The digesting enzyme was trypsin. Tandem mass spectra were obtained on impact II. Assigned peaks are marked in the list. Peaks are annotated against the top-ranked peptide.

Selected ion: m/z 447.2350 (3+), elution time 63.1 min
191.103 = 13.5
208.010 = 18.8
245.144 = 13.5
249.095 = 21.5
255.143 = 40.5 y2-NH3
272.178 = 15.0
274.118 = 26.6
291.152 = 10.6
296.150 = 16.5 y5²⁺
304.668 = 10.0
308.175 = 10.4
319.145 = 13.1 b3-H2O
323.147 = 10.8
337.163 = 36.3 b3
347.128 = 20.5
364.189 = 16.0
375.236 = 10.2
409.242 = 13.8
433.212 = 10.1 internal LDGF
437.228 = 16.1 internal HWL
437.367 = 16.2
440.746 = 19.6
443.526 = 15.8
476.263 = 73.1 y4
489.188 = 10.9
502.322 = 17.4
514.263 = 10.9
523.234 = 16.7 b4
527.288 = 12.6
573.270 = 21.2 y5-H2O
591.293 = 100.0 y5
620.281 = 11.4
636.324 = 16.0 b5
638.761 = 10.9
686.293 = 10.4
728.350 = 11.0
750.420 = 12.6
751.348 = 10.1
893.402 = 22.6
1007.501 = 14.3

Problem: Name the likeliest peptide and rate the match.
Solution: AQHWLLDGFPR
Estimated confidence: 0.99
Other possibilities: none

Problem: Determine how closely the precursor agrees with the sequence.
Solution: The calculated m/z equals 447.2350; accordingly, the error equals -0.1 ppm.

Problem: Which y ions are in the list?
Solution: y4 and y5.

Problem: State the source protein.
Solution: Adenylate kinase 4, mitochondrial (Ak4, Q9WUS0), residues 82 to 92.

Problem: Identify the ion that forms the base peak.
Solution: Ion y5 is the peak at m/z 591.293: the last 5 residues (DGFPR), charge 1+.